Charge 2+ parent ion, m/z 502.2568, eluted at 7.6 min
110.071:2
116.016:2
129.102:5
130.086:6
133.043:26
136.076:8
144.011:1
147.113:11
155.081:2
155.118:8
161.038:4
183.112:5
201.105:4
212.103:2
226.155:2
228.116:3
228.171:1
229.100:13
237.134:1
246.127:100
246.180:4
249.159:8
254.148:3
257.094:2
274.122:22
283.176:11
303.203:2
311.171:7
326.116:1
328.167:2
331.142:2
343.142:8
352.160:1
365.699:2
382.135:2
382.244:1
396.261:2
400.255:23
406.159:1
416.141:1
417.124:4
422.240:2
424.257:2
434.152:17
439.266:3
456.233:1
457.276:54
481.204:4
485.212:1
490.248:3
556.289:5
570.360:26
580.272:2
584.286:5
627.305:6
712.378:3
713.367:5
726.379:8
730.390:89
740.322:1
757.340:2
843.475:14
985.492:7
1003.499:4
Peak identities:
147.113  y1
246.180  y2
303.203  y3
400.255  y4
457.276  y5
570.360  y6
730.390  y7
365.699  y7++
843.475  y8
422.240  y8++
274.122  b2
434.152  b3
129.102  y1-H2O
130.086  y1-NH3
228.171  y2-H2O
382.244  y4-H2O
713.367  y7-NH3
416.141  b3-H2O
740.322  b7-H2O
133.043  a1
246.127  a2
406.159  a3
1003.499  prec
155.081  GP internal
212.103  GPG internal
254.148  PGV internal
311.171  GPGV internal
331.142  C(cam)IG internal
Best hit: C(cam)LC(cam)IGPGVK (high)
Mods: carbamidomethylation on C1 and carbamidomethylation on C3 | Chemical formula: C42H74N12O12S2 | Calculated monoisotopic mass: 1002.4991 Da | Mass error: -0.0 ppm | Share of listed intensity explained: 75% | Cleavages seen: 8 of 8 | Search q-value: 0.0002 | Neutral mass: 1002.499 Da | Order not fixed by the main ion series: none

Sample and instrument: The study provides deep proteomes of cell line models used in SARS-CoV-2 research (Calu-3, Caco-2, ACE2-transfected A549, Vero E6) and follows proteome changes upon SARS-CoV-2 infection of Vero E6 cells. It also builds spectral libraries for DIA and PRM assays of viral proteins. Proteins were digested with trypsin. The instrument in this experiment was Orbitrap Fusion Lumos.